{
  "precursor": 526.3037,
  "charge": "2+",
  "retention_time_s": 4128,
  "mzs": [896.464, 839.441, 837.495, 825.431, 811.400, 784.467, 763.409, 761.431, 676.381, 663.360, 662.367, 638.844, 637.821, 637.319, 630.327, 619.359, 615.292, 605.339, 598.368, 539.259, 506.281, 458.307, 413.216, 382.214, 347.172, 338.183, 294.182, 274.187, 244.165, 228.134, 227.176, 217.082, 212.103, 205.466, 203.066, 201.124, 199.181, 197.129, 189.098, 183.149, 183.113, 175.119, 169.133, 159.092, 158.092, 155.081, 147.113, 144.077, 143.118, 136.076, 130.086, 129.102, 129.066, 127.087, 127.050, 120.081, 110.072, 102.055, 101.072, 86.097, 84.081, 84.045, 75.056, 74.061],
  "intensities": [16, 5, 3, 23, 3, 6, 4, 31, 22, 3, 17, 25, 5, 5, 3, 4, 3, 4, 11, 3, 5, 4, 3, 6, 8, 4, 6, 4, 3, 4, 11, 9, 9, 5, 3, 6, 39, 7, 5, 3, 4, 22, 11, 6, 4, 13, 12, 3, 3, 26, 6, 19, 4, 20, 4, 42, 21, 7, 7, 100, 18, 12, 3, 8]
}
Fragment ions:
175.119  y1
274.187  y2
458.307  y4
605.339  y5
662.367  y6
825.431  y7
413.216  y7++
227.176  b2
158.092  y1-NH3
598.368  y6-CH4SO
761.431  y7-CH4SO
199.181  a2
86.097  Imm-L/I
136.076  Imm-Y
Interpretation: LLYGM[+15.9949]ALVR (confident)
Modified residues: oxidation on M5
Elemental formula: C48H82N12O12S
Calculated mass: 1050.5896 Da
Bond coverage: 6 of 8
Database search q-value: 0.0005
Protein: Ribosomal biogenesis protein LAS1L (LAS1L, Q9Y4W2)
Residues: 113-121
Species: Homo sapiens
Neutral mass: 1050.593 Da

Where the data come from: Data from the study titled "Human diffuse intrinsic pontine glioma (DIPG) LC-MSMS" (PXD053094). Organism of origin: Homo sapiens. The sample: material: anti-Flag immunoprecipitate from whole-cell lysate; extract: Flag affinity pull-down, SDS-PAGE gel bands. The digest was prepared with trypsin. The peptide ions were fragmented by HCD; the mass spectrometer was Q Exactive HF.